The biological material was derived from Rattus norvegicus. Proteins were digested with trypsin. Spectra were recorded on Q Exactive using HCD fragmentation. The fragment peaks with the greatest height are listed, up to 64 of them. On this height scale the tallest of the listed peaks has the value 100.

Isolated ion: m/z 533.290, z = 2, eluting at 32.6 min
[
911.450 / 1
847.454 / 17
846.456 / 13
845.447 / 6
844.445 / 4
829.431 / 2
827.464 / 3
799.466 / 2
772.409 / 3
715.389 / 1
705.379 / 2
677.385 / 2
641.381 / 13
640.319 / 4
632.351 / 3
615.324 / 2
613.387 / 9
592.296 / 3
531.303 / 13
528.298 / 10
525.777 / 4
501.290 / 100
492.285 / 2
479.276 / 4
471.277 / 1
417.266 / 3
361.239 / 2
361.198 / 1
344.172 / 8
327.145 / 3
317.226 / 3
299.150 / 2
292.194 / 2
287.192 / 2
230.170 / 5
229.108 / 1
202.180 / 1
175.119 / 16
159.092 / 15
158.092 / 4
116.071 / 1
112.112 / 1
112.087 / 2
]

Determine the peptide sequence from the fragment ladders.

The 2+ precursor at m/z 533.290 corresponds to a neutral mass of 1064.565 Da.

From the C-terminus, the y series, with water plus one proton (19.018) as its origin:
y1 175.119: +156.101 = R
y2 361.198: +186.079 = W
y4 531.303: +170.105 = possibly A + V, or G + L/I (order not shown)
y5 632.351: +101.048 = T
Mass difference, last y ion to MH+: 433.22 = possibly G + M(+15.99), after taking off the terminal +229.16 (order not shown)

b ions: N-terminus first, starting mass one proton (1.007):
b1 287.192: +286.185 = G with the terminal +229.16
b? 592.296: +305.104 = a gap, not read here
b? 705.379: +113.083 = L/I
Remainder from the last b ion to MH+ minus water: 342.18 = possibly R + W (order not shown)

b 287.192 plus y 632.351 differs from the neutral mass plus two protons by 147.04 = M(+15.99)
b 592.296 plus y 531.303 differs from the neutral mass plus two protons by 57.02 = G

The peptide that matches is (tmt)-GM(ox)TGIWR, with a calculated mass of 1064.564 Da. The steps do not tell L from I, so the letters chosen there are not shown by the ladders.

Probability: 0.99
Interpreted peaks:
175.119,y1+
361.198,y2+
531.303,y4+
632.351,y5+
287.192,b1+
592.296,b4+
705.379,b5+
158.092,y1-NH3+
344.172,y2-NH3+
615.324,y5-NH3+
715.389,y6-CH4SO+
471.277,b3-CH4SO+
528.298,b4-CH4SO+
641.381,b5-CH4SO+
827.464,b6-CH4SO+
677.385,a5+
501.290,p-CH4SO++
112.087,R-NH3 immonium
159.092,W immonium
230.170,tag ion